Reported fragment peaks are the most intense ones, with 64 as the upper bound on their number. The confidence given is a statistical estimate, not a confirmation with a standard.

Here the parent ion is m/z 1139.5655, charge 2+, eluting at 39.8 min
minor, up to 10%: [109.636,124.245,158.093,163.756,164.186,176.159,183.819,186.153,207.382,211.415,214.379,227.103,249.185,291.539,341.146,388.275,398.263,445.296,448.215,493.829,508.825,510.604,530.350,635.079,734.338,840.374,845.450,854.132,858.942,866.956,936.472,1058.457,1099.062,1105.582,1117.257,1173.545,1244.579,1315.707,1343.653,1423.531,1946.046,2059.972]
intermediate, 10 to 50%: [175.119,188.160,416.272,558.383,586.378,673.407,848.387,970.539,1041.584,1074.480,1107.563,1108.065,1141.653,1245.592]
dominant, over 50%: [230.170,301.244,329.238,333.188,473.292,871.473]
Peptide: (+229.16)-VSGISM(+15.99)DVAVPENTGQDSAR - 99%
Mods: a TMT 6/10/11-plex tag on the N-terminus and oxidation on M6
Theoretical neutral mass: 2277.1110 Da
Error: +2.4 ppm
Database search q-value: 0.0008
Protein: Basement membrane-specific heparan sulfate proteoglycan core protein (Hspg2, E9PZ16)
Position in protein: 1102-1121
Taxon: Mus musculus
Neutral mass: 2277.116 Da
Order taken from the database: M6-D7, P11-E12, T14-Q16, S18-A19
Fragment annotation:
y1-NH3 158.09
y1 175.12
int. PE 227.10
cleaved tag 230.17
a1 301.24
b1 329.24
y3 333.19
int. PEN 341.15
a2 388.28
b2-H2O 398.26
b2 416.27
a3 445.30
y4 448.22
b3 473.29
a4 558.38
b4 586.38
b5 673.41
y7 734.34
y8 848.39
b7-CH4SO 871.47
b8-CH4SO 970.54
b9-CH4SO 1041.58
y10 1074.48
b9 1105.58
p-CH4SO²⁺ 1107.56
y11 1173.55
y12 1244.58
y13 1343.65

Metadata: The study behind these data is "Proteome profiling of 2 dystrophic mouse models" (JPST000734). Sample origin: Mus musculus. Recorded for this sample: strain: C57BL/6 background; material: tibialis anterior muscle; health: mixed: healthy and Duchenne muscular dystrophy models; time: 80 weeks of age; multiplexed genotypes: wild type, mdx, mdx52 (3 mice each); fraction: IEF fraction 15. Enzyme: trypsin. Peptides were fragmented with HCD and the spectra were recorded on Q Exactive.